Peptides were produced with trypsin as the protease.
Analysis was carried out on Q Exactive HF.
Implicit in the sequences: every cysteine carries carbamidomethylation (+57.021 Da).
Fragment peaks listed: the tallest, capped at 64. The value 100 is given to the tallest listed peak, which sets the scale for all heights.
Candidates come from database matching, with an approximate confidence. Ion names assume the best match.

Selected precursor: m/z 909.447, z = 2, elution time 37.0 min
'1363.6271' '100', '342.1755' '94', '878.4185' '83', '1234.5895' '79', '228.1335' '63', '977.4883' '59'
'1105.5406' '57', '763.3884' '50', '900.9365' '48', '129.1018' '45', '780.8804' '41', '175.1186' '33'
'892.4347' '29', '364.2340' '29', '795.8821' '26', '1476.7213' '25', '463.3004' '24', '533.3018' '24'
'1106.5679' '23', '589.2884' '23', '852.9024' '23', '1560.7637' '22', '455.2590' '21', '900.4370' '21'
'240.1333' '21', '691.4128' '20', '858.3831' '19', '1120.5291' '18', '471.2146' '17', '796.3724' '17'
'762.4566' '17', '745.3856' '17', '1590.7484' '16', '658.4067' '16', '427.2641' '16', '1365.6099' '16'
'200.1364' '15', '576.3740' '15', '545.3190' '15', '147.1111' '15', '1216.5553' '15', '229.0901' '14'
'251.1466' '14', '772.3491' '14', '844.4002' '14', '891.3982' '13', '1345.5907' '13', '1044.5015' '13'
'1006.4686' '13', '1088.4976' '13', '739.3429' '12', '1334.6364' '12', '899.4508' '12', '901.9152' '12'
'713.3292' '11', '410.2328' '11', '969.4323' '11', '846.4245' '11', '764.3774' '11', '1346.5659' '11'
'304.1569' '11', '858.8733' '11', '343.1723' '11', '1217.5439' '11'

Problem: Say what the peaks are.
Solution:
ion	m/z
y1	175.1186
y2	304.1569
y4	533.3018
y6	763.3884
y7	878.4185
y8	977.4883
y9	1105.5406
y10	1234.5895
y11	1363.6271
y12	1476.7213
y13	1590.7484
y13^2+	795.8821
y14^2+	852.9024
b2	228.1335
b3	342.1755
b4	455.2590
y6-H2O	745.3856
a2	200.1364
a4	427.2641
p-H2O^2+	900.4370
p-NH3^2+	900.9365
NN internal	229.0901
NNLE internal	471.2146

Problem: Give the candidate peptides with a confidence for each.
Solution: INNLEEQVDTETKER (confidence 99%)